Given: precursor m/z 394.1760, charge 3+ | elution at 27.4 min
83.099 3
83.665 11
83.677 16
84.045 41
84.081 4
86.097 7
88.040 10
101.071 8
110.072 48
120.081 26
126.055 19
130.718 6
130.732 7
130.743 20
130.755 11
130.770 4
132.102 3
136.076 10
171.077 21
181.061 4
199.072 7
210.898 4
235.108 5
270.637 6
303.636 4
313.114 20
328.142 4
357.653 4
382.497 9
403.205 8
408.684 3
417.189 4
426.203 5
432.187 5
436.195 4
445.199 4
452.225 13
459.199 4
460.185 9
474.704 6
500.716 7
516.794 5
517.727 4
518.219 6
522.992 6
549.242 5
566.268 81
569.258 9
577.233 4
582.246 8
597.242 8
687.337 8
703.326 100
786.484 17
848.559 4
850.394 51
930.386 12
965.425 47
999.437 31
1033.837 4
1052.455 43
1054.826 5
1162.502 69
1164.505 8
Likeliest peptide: QSDFHNNRY
Certainty: 99%
Calculated mass: 1179.5057 Da | Matched intensity: 61%
Peak assignments:
imm Q-NH3 84.045
imm D 88.040
a(1) 101.071
imm H 110.072
imm F 120.081
imm Y 136.076
b(2)-NH3 199.072
b(3)-H2O 313.114
y(6)-NH3(2+) 417.189
y(3) 452.225
b(4)-H2O 460.185
y(7)-NH3(2+) 474.704
y(8)-H2O(2+) 517.727
y(8)-NH3(2+) 518.219
y(4)-NH3 549.242
y(4) 566.268
b(5)-H2O 597.242
y(5) 703.326
y(6) 850.394
y(7) 965.425
b(8) 999.437
y(8) 1052.455

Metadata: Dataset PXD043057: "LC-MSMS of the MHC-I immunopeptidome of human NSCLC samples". Species: Homo sapiens. The analysis was done without digesting the sample with a protease. Instrument | orbitrap.